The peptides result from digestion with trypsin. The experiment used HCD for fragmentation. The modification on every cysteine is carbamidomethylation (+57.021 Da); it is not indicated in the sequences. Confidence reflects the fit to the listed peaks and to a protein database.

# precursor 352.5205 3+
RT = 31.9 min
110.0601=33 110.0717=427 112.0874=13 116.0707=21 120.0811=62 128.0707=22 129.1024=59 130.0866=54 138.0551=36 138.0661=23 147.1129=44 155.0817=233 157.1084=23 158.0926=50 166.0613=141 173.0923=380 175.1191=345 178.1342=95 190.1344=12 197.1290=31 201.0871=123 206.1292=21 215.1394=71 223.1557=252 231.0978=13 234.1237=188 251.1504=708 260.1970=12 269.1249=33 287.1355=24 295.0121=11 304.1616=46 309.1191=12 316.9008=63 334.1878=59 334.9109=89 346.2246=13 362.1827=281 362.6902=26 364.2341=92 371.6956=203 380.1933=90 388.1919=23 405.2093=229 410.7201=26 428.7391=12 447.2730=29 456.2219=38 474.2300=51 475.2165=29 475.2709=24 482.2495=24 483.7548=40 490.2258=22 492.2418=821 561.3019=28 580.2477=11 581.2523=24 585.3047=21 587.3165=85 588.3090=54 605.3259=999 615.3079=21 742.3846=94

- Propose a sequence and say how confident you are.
  AELHLSTER [high, 99%]

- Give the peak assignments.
  immonium H = 110.0717 | immonium R-NH3 = 112.0874 | y(1)-H2O = 157.1084 | y(1)-NH3 = 158.0926 | a(2) = 173.0923 | y(1) = 175.1191 | b(2) = 201.0871 | int LH-CO = 223.1557 | int TE = 231.0978 | int LH = 251.1504 | y(2)-NH3 = 287.1355 | y(2) = 304.1616 | int ELH-H2O = 362.1827 | y(6)-H2O^2 = 362.6902 | int LHL = 364.2341 | y(6)^2 = 371.6956 | int ELH = 380.1933 | y(3) = 405.2093 | y(4)-H2O = 474.2300 | y(4)-NH3 = 475.2165 | y(8)-H2O^2 = 483.7548 | y(4) = 492.2418 | y(5)-H2O = 587.3165 | y(5) = 605.3259 | y(6) = 742.3846

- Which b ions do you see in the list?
  b2.

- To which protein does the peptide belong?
  HAUS augmin-like complex subunit 1 (HAUS1, Q96CS2), residues 164 to 172.

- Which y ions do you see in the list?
  y1, y2, y3, y4, y5 and y6.

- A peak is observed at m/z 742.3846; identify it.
  It is y(6) at m/z 742.3846: the last 6 residues (HLSTER), charge 1+.